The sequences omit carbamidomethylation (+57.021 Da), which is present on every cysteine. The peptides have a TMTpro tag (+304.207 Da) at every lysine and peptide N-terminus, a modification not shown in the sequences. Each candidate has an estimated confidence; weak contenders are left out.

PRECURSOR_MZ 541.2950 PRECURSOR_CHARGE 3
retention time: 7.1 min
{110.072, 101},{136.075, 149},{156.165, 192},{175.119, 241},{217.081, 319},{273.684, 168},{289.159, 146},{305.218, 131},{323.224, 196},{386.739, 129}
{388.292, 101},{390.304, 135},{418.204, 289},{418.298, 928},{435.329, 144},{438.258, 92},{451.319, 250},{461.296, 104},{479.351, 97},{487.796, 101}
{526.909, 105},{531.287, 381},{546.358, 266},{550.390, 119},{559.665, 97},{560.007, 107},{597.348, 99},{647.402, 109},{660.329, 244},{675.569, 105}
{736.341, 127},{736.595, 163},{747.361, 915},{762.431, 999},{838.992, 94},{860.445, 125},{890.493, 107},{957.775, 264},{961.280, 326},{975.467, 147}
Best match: LQTDISELENR
ID confidence: firm, 99%
Modified residues: only the fixed ones | Calculated mass: 1620.8644 Da | Precursor mass error: -0.7 ppm | Intensity explained: 59% | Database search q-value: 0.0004 | Protein: Leucine zipper transcription factor-like protein 1 (LZTFL1, Q9NQ48) | Stretches of unproven order: none
Assigned peaks:
ion	m/z
y1	175.12
y2	289.16
y3	418.20
y4	531.29
y5	660.33
y6	747.36
y7	860.45
y8	975.47
b1	418.30
b2	546.36
b3	647.40
b4	762.43
a1	390.30
TD internal	217.08

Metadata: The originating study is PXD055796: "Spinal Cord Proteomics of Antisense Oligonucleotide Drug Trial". The sample was sourced from Homo sapiens. Sample conditions: run type: fraction series; material: spinal cord tissue; extract: high-pH reversed-phase peptide fraction; fraction: 54. The proteins were cleaved with trypsin. The spectra come from Orbitrap Astral, and fragmentation was by HCD.